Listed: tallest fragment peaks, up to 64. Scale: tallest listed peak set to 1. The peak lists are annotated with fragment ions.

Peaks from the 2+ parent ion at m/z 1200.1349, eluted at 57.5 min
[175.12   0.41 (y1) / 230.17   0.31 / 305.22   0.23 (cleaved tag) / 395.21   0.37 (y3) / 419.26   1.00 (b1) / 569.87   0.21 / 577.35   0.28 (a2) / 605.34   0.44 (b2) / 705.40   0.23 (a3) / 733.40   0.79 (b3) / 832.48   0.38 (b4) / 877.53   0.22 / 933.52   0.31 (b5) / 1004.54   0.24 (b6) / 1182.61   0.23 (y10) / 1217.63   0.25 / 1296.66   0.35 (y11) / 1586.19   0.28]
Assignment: [+304.2071]-NWQVTAVNILTTTEEGYR - almost certain
Elemental formula: C100[13C]7H168N26[15N]2O34; Calculated monoisotopic mass: 2398.2453 Da; Precursor mass error: +4.1 ppm; Share of listed intensity explained: 81%; Bond coverage: 10 of 17; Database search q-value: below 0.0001; Organism: Mus musculus; Residues the ladder does not order: I9-E15, G16-Y17

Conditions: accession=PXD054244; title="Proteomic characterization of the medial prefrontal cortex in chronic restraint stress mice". The material is from Mus musculus. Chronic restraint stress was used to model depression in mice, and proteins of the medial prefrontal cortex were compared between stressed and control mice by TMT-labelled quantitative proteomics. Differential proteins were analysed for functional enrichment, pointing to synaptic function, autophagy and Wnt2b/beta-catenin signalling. Enzymatic digestion was performed using trypsin. Spectrometer: Orbitrap Fusion Lumos.